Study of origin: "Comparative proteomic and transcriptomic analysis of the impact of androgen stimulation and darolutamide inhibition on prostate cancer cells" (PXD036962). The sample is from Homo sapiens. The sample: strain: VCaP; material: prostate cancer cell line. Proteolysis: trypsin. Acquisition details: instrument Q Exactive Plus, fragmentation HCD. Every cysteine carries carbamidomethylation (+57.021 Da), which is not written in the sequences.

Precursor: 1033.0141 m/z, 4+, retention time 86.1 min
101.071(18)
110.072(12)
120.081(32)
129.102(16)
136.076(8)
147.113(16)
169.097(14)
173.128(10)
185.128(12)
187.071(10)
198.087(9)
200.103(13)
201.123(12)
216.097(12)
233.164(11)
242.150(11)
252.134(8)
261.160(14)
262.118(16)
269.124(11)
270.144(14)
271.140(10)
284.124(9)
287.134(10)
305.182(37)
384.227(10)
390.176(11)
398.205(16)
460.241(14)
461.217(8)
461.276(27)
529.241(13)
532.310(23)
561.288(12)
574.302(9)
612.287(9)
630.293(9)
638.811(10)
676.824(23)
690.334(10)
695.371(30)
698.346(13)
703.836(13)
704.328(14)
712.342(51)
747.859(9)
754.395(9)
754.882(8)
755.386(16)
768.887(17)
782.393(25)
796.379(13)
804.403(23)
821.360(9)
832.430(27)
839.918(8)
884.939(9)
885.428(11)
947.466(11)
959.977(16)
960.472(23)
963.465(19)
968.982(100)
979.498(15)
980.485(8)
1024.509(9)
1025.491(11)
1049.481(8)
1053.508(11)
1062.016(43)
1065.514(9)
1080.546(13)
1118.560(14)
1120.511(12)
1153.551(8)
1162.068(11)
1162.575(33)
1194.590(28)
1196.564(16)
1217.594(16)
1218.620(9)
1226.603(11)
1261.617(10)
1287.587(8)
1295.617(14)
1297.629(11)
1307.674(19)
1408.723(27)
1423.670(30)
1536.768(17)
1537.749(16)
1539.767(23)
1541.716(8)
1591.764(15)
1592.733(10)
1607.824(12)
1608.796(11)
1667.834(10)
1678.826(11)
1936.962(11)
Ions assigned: 147.113: y1; 305.182: y3; 461.276: y5; 532.310: y6; 695.371: y7; 832.430: y8; 979.498: y9; 1080.546: y10; 1194.590: y11; 1307.674: y12; 1408.723: y13; 1539.767: y14; 1667.834: y15; 884.939: y16++; 1936.962: y18; 968.982: y18++; 1062.016: y20++; 1118.560: y21++; 1162.068: y22++; 1261.617: y24++; 262.118: b2; 390.176: b3; 461.217: b4; 574.302: b5; 782.393: b7; 1065.514: b10; 1196.564: b11; 1295.617: b12; 676.824: b13++; 1423.670: b14; 712.342: b14++; 1536.768: b15; 768.887: b15++; 804.403: b16++; 1678.826: b17; 839.918: b17++; 947.466: b19++; 129.102: y1-H2O; 201.123: y2-NH3; 959.977: y18-H2O++; 960.472: y18-NH3++; 1024.509: y19-H2O++; 1053.508: y20-NH3++; 1153.551: y22-NH3++; 1217.594: y23-NH3++; 703.836: b14-NH3++; 754.395: a7; 169.097: internal PA; 185.128: internal AI; 187.071: internal GE; 198.087: internal QS-H2O; 200.103: internal QA; 216.097: internal QS; 242.150: internal GAL; 252.134: internal PAT-H2O; 269.124: internal AQS-H2O; 270.144: internal PAT; 271.140: internal AAQ; 284.124: internal PGE; 287.134: internal AQS; 384.227: internal QAIA; 398.205: internal PATQ; 529.241: internal PATQM; 630.293: internal PATQMT; 101.071: imm(Q); 110.072: imm(H); 120.081: imm(F); 136.076: imm(Y)
Potential peptides: {"FNQAIAHPGEMVGALAAQSLGEPATQMTLNTFHYAGVSAK": "99%"}
Modified residues: none
Chemical formula: C182H282N50O56S2
Calculated mass: 4128.0197 Da
Precursor error: +1.8 ppm
Bonds covered: 31 of 39
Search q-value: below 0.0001
Precursor neutral mass: 4128.027 Da
Stretches of unproven order: F1-N2, A6-H7, P8-E10, G21-E22, P23-A24, G36-V37, S38-A39